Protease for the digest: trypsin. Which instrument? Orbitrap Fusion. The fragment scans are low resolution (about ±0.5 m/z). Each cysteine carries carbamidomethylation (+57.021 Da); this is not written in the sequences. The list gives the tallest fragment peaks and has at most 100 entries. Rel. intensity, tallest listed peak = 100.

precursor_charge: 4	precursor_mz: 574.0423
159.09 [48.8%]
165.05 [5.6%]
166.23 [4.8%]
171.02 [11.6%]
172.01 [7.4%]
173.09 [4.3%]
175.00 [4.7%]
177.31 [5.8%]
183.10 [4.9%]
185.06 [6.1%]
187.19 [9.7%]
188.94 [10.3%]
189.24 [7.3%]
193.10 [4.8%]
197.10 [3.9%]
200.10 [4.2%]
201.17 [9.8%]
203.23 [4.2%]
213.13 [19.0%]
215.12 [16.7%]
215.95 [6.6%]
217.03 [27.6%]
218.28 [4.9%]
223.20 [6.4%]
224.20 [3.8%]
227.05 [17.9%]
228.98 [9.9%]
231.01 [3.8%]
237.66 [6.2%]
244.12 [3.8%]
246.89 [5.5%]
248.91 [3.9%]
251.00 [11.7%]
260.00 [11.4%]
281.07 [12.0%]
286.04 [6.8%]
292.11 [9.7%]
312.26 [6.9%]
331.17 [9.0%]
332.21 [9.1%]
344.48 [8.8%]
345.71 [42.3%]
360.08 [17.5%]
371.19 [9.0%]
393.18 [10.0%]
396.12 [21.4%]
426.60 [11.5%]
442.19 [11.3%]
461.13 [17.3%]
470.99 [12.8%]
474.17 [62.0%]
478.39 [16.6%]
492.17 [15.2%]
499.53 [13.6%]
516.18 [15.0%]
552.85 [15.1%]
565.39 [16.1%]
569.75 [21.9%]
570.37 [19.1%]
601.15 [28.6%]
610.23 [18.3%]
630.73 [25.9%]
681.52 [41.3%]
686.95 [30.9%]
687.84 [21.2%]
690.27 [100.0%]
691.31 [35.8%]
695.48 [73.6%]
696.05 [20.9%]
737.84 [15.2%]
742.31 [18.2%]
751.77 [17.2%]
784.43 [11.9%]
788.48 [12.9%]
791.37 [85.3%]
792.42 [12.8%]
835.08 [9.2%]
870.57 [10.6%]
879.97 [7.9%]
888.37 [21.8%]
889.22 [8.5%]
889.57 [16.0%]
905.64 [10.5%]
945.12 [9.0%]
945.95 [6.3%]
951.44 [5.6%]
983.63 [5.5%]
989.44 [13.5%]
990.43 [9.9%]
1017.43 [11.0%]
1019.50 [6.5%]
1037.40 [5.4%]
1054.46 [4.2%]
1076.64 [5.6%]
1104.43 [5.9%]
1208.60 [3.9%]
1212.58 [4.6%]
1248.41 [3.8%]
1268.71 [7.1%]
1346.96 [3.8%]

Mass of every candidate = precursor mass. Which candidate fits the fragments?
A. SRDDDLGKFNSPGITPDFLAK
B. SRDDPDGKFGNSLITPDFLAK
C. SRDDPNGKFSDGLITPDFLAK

Answer C: SRDDPNGKFSDGLITPDFLAK.

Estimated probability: 99%
Fragment matches: y2-H2O at 200.10, y2-NH3 at 201.17, b2-NH3 at 227.05, b4(2+) at 237.66, b2 at 244.12, y3 at 331.17, y6(2+) at 345.71, b4 at 474.17, y4 at 478.39, b10(2+) at 552.85, parent-H2O(4+) at 569.75, b11(2+) at 610.23, y6 at 690.27, y6 isotope at 691.31, b13(2+) at 695.48, b7 at 742.31, b14(2+) at 751.77, y7 at 791.37, y7 isotope at 792.42, a9 at 989.44, b9 or y9 at 1017.43, b10 at 1104.43